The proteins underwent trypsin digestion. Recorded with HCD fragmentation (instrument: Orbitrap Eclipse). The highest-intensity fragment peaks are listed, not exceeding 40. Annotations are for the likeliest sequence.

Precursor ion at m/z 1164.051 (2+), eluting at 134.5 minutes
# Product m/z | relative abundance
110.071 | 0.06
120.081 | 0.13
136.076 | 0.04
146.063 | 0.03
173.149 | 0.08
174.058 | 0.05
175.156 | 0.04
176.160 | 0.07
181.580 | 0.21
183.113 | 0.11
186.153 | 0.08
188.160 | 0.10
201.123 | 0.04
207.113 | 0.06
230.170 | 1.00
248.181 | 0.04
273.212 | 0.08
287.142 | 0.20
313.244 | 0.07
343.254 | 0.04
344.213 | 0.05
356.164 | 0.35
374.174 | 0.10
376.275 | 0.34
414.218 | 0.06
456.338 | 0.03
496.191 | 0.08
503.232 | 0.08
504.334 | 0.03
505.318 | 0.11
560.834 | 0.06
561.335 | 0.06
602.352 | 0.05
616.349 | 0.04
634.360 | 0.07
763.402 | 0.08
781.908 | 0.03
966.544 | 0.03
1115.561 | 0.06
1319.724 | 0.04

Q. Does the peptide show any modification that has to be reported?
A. Yes, the peptide is modified: acetylation on the N-terminus, phosphorylation on T9, a TMT 6/10/11-plex tag on K10 and a TMT 6/10/11-plex tag on K14.

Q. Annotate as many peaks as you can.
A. 376.275 y1, 505.318 y2, 634.360 y3, 763.402 y4, 174.058 b1, 287.142 b2, 374.174 b3, 616.349 y3-H2O, 356.164 b3-H2O, 503.232 b4-H2O, 146.063 a1, 120.081 imm. F, 230.170 whole tag

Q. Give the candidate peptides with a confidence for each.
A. [+42.0106]-MISFFNEDT[+79.9663]K[+229.1629]EEEK[+229.1629] (98%)

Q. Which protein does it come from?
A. Ribonuclease H2 subunit C, putative (PF3D7_0915200, Q8I300), residues 1 to 14.

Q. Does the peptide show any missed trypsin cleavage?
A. n = 1; after K10.

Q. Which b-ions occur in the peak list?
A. b1, b2 and b3.